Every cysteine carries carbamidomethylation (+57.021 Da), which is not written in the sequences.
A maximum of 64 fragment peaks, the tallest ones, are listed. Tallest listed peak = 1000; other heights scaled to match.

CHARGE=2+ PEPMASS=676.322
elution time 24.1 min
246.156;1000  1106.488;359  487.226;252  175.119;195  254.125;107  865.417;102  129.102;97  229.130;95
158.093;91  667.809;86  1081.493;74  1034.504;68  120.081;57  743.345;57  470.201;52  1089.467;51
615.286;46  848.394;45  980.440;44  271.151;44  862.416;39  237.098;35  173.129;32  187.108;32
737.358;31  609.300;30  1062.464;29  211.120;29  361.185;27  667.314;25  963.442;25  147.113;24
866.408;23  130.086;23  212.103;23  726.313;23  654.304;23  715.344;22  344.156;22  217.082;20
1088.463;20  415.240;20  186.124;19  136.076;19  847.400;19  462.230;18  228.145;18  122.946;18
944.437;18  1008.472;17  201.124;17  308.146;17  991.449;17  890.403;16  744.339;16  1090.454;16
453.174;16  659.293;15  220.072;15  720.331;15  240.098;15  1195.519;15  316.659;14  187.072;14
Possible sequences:
1. NRTDQQFTDAR | very strong, 99%
Formula: C54H86N20O21
Calculated monoisotopic mass: 1350.6276 Da
Explained intensity: 79%
Bonds covered: 9 of 10
Protein match: Uncharacterized protein (TDE_2293, Q73KC5)
Residues: 633-643
Matched peaks: 120.08 immonium F, 158.09 y1-NH3, 175.12 y1, 187.07 internal-DA, 217.08 internal-TD, 228.15 y2-H2O, 229.13 y2-NH3, 246.16 y2, 254.13 b2-NH3, 271.15 b2, 308.15 b5++, 344.16 y3-NH3, 361.19 y3, 462.23 y4, 470.20 b4-NH3, 487.23 b4, 609.30 y5, 615.29 b5, 667.31 prec-H2O++, 667.81 prec-NH3++, 715.34 a6, 720.33 y6-NH3, 726.31 b6-NH3, 737.36 y6, 743.35 b6, 847.40 y7-H2O, 848.39 y7-NH3, 865.42 y7, 980.44 y8, 1081.49 y9, 1089.47 b9-NH3, 1106.49 b9

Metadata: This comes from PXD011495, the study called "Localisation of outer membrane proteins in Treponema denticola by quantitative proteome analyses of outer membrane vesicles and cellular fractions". Biological source: Treponema denticola ATCC 35405. The proteins underwent trypsin digestion. MS instrument: Q Exactive | fragmentation: HCD.